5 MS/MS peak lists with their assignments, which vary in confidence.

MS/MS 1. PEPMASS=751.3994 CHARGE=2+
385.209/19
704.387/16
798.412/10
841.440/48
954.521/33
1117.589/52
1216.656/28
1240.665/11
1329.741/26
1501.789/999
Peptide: GDIVYIHK[+86.0368]EVDK
Match probability: 0.85
Calculated mass: 1500.7824 Da
From protein: Vinexin (Sorbs3, Q9R1Z8)
Protein positions: 468-479
Fragment matches: 385.209 [b4], 704.387 [y5], 798.412 [b7], 841.440 [y6], 954.521 [y7], 1117.589 [y8], 1216.656 [y9], 1240.665 [b10], 1329.741 [y10], 1501.789 [precursor]

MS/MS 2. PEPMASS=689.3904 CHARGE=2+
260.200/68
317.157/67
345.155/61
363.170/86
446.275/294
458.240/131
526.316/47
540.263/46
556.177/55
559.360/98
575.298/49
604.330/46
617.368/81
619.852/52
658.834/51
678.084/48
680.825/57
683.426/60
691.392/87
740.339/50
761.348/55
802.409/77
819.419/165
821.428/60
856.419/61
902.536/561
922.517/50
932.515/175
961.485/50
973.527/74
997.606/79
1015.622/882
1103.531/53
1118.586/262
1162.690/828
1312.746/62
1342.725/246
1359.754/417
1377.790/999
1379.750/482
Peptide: GSAFLK[+86.0368]ELWLK
Match probability: 0.40
Fragment matches: 260.200 [y2], 345.155 [b4-H2O], 363.170 [b4], 446.275 [y3], 458.240 [b5-H2O], 559.360 [y4], 617.368 [y9²⁺], 802.409 [b7-NH3], 819.419 [b7], 902.536 [y6], 932.515 [b8], 997.606 [y7-H2O], 1015.622 [y7], 1118.586 [b9], 1162.690 [y8], 1377.790 [precursor]

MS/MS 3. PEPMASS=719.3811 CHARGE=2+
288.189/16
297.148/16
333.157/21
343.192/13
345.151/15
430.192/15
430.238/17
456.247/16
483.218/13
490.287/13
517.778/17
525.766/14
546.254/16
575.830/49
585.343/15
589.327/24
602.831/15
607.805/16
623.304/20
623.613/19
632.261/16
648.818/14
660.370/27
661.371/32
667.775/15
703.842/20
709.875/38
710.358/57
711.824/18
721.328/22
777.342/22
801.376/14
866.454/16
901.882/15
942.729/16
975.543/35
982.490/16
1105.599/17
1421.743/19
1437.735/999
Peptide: SFVETK[+86.0368]ADSIVR
Match probability: 0.40
Fragment matches: 546.254 [b5-H2O], 589.327 [y5], 660.370 [y6], 975.543 [y8]

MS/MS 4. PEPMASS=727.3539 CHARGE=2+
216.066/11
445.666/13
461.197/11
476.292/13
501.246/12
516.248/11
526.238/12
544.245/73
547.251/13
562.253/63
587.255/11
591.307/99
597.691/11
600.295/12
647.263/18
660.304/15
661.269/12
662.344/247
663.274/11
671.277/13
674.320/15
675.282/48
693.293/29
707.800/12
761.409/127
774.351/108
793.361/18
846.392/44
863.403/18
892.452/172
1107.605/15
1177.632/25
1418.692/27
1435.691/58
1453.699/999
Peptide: EM[+15.9949]AK[+86.0368]MVADTISR
Match probability: 0.90
Calculated mass: 1452.6953 Da
From protein: Villin-1 (Vil1, Q62468)
Protein positions: 568-579
Fragment matches: 544.245 [b4-H2O], 562.253 [b4], 591.307 [y5], 662.344 [y6], 675.282 [b5-H2O], 693.293 [b5], 761.409 [y7], 774.351 [b6-H2O], 863.403 [b7], 892.452 [y8], 1177.632 [y10], 1453.699 [precursor]

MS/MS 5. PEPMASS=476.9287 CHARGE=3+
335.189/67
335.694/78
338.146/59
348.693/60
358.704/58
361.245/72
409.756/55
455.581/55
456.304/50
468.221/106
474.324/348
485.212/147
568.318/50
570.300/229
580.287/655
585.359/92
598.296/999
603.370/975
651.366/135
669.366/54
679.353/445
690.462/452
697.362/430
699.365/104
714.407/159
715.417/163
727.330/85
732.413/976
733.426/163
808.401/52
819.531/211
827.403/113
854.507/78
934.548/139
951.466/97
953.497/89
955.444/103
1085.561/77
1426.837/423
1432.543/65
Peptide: EAHFLVEELK[+86.0368]K
Match probability: 0.85
Calculated mass: 1427.7660 Da
From protein: Cytochrome P450 2E1 (Cyp2e1, Q05421)
Protein positions: 150-160
Fragment matches: 338.146 [b3], 361.245 [y2], 474.324 [y3], 485.212 [b4], 570.300 [a5], 580.287 [b5-H2O], 585.359 [y4-H2O], 598.296 [b5], 603.370 [y4], 669.366 [a6], 679.353 [b6-H2O], 697.362 [b6], 714.407 [y5-H2O], 732.413 [y5], 808.401 [b7-H2O], 955.444 [b8]

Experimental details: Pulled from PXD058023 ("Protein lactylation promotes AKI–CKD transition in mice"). The biological source of the sample is Mus musculus. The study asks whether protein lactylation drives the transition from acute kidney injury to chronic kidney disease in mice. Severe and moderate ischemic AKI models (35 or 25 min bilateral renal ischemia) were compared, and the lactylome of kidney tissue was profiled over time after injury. Enzyme used for proteolysis: trypsin. Data acquired on timsTOF Pro. These are deconvoluted peaks, so an ion of higher charge, the precursor included, can appear at its 1+ m/z.